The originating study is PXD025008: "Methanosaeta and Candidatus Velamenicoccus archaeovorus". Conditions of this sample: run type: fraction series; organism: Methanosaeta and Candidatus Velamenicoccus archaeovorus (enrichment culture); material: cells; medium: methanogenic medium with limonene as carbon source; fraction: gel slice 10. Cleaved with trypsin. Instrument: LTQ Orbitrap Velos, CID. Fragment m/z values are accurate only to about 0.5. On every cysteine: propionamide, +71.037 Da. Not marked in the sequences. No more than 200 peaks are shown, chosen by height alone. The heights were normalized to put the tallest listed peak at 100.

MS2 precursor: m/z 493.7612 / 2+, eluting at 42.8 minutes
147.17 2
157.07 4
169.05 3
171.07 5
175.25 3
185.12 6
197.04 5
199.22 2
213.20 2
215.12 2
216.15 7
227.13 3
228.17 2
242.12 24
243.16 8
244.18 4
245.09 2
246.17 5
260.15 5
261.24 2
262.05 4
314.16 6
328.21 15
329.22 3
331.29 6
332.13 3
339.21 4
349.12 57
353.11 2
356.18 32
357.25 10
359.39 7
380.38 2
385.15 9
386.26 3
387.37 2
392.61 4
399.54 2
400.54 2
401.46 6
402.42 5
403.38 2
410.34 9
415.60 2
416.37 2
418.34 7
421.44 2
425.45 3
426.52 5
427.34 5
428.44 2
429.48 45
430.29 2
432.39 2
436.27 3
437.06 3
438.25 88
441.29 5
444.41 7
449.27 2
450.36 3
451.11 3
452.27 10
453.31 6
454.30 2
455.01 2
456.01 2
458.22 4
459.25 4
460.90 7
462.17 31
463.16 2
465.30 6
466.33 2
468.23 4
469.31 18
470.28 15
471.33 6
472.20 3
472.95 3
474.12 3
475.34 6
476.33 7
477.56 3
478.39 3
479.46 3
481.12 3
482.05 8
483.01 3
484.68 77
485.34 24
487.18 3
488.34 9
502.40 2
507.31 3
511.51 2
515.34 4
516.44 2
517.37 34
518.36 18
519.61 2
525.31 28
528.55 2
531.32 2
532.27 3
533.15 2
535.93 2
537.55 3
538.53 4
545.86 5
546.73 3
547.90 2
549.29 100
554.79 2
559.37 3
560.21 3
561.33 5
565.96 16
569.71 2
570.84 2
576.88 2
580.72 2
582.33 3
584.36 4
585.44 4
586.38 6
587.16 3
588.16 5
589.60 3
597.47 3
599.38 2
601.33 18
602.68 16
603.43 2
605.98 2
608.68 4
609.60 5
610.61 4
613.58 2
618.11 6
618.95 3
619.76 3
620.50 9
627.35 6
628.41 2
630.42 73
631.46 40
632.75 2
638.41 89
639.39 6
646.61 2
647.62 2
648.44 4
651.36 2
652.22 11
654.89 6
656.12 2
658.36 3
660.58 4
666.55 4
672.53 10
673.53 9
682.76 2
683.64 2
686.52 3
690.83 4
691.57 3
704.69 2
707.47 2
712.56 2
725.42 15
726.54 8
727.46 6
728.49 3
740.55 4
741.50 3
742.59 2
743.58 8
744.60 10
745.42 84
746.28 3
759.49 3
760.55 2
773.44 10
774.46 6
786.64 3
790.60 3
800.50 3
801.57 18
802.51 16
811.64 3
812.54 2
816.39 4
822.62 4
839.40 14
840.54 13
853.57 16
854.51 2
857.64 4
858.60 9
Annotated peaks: 349.12 is y3 +SQD; 462.17 is y4 +L; 549.29 is y5 +S; 745.42 is y7 +PV; 816.39 is y8 +A; 171.07 is b2 +GL; 242.12 is b3 +A; 339.21 is b4 +P; 438.25 is b5 +V; 525.31 is b6 +S; 638.41 is b7 +L; 725.42 is b8 +S; 853.57 is b9 +Q; 507.31 is b6-H2O; 484.68 is p-H2O²⁺; 463.16 is y4 M+1; 639.39 is b7 M+1; 726.54 is b8 M+1; 746.28 is y7 M+1; 854.51 is b9 M+1
Potential peptides:
1. GLAPVSLSQD	99%
Formula: C42H71N11O16
Calculated mass: 985.5080 Da
Mass error: -0.2 ppm
Explained intensity: 38%
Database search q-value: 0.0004
Neutral mass: 985.508 Da
Order not fixed by the main ion series: G1-L2